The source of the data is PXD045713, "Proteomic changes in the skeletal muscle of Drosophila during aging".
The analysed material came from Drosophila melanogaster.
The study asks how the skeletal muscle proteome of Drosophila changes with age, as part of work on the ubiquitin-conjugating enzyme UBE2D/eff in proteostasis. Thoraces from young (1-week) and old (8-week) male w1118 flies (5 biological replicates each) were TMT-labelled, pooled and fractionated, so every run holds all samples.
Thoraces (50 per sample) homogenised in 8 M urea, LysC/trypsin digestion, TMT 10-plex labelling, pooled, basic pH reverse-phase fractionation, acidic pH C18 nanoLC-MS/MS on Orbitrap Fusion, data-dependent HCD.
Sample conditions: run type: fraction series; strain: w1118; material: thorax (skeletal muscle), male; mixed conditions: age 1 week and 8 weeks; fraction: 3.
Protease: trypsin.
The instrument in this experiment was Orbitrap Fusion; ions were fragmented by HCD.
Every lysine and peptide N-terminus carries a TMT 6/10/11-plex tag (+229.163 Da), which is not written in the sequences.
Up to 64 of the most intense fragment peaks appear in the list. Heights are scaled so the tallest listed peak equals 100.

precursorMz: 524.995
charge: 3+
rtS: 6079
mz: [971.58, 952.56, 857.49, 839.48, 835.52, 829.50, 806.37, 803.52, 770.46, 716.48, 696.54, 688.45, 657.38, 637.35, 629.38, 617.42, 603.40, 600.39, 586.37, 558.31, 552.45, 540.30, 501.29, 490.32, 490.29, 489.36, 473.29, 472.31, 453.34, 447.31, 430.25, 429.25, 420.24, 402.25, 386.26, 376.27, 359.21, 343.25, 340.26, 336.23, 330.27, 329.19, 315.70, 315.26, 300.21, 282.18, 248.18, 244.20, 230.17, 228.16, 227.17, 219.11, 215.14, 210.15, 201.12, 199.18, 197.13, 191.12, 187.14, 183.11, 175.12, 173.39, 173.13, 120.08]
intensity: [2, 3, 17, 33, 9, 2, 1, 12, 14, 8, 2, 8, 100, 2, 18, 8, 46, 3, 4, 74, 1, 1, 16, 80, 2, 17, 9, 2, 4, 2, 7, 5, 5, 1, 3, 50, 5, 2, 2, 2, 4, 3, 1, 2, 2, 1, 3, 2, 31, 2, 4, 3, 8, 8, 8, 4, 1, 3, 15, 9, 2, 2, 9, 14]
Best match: EAAGVISLLNK, probability 99%
Modified residues: only the fixed ones
Molecular formula: C65[13C]8H127N15[15N]2O20
Monoisotopic mass: 1571.9652 Da
Intensity explained: 78%
Cleavages seen: 10 of 10
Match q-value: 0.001
Protein match: RNA-binding protein spenito (nito, Q7KMJ6)
Precursor neutral mass: 1571.963 Da
Order taken from the database: none
Fragment assignments: 657.38 [b5], 490.32 [y2], 558.31 [b4], 376.27 [y1], 603.40 [y3], 839.48 [b7-H2O], 230.17 [cleaved tag], 629.38 [a5], 857.49 [b7], 501.29 [b3], 770.46 [b6], 803.52 [y5], 473.29 [a3], 183.11 [int. IS-H2O], 173.13 [int. IS-CO], 716.48 [y4], 201.12 [int. IS], 430.25 [b2], 359.21 [b1], 227.17 [int. LL], 586.37 [y3-NH3], 199.18 [int. LL-CO], 952.56 [b8-H2O], 472.31 [y2-H2O], 829.50 [a7], 402.25 [a2], 540.30 [b4-H2O]